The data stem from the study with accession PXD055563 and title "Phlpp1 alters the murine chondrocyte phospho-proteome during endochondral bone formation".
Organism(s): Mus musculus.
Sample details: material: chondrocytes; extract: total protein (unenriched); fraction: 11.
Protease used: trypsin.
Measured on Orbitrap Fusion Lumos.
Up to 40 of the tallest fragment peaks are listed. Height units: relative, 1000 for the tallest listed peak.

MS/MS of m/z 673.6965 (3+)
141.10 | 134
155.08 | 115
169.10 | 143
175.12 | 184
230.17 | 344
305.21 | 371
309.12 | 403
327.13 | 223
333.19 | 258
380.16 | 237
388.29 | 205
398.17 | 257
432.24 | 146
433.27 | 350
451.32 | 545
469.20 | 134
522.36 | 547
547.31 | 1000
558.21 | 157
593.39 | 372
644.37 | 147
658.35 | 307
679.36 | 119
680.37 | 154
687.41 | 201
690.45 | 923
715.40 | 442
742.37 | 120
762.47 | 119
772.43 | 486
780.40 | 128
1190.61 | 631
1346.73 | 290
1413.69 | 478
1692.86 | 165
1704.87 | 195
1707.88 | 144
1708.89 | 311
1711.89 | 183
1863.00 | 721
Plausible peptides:
#1 [+304.2071]-QNPAGPGSSGGDPAAK[+304.2071] [99%]
Modifications: a TMTpro tag on the N-terminus and a TMTpro tag on K16
Monoisotopic mass: 2018.0678 Da
Intensity explained: 46%
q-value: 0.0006
Taxon: Mus musculus
Neutral mass: 2018.068 Da
Stretches of unproven order: P6-D12
Fragment ions: 305.21: tag ion, 327.13: int(GGDP), 433.27: b1, 451.32: y1, 522.36: y2, 547.31: b2, 593.39: y3, 644.37: b3, 679.36: y13-H2O²⁺, 687.41: a4, 690.45: y4, 715.40: b4, 772.43: b5